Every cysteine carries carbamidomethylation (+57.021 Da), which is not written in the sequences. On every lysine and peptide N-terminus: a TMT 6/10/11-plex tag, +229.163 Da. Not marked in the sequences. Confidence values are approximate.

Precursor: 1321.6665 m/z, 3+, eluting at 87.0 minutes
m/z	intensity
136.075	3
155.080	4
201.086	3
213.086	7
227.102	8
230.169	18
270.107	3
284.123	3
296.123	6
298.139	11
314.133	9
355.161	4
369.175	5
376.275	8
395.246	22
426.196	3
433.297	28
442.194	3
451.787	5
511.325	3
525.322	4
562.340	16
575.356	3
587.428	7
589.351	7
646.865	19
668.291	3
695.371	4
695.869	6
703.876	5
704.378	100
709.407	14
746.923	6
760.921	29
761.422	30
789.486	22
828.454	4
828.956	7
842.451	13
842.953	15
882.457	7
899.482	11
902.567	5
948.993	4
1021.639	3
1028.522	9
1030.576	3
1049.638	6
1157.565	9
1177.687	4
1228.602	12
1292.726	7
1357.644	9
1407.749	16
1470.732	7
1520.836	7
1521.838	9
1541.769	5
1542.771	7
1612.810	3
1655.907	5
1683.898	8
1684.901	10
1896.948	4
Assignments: 376.275 [y1 +K], 433.297 [y2 +G], 562.340 [y3 +E], 709.407 [y4 +F], 899.482 [y5 +W(+3.99)], 1028.522 [y6 +E], 1157.565 [y7 +E], 1228.602 [y8 +A], 1357.644 [y9 +E], 1470.732 [y10 +L], 1541.769 [y11 +A], 1612.810 [y12 +A], 587.428 [b1 +K], 789.486 [b3 +SD], 395.246 [b3++], 902.567 [b4 +L], 451.787 [b4++], 1049.638 [b5 +F], 525.322 [b5++], 1177.687 [b6 +Q], 589.351 [b6++], 1292.726 [b7 +D], 646.865 [b7++], 1407.749 [b8 +D], 704.378 [b8++], 1520.836 [b9 +L], 760.921 [b9++], 1683.898 [b10 +Y], 842.451 [b10++], 882.457 [y5-NH3], 695.371 [b8-H2O++], 695.869 [b8-NH3++], 1021.639 [a5], 1655.907 [a10], 155.080 [int(GP)], 201.086 [int(EA)], 213.086 [int(PD)], 227.102 [int(PE)], 284.123 [int(GPE)], 296.123 [int(PDT-H2O)], 298.139 [int(PEA)], 314.133 [int(PDT)], 355.161 [int(AGPE)], 369.175 [int(PEAA)], 442.194 [int(PDTAG)], 136.075 [imm(Y)], 230.169 [whole tag], 761.422 [b9++ M+1], 842.953 [b10++ M+1], 1521.838 [b9 M+1], 1542.771 [y11 M+1], 1684.901 [b10 M+1]
Putative IDs: {"KSDLFQDDLYPDTAGPEAALEAEEW(+3.99)FEGK": "90%"}
Mods: oxidation to kynurenine on W25
Intensity explained: 92%
Backbone bonds with an ion: 21 of 28
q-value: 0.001
Precursor neutral mass: 3961.978 Da
Residues whose order the peaks leave open: S2-D3, P11-E17

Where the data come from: Species listed for the study: Homo sapiens and Mus musculus. Digested with trypsin. Fragment ions were generated by HCD.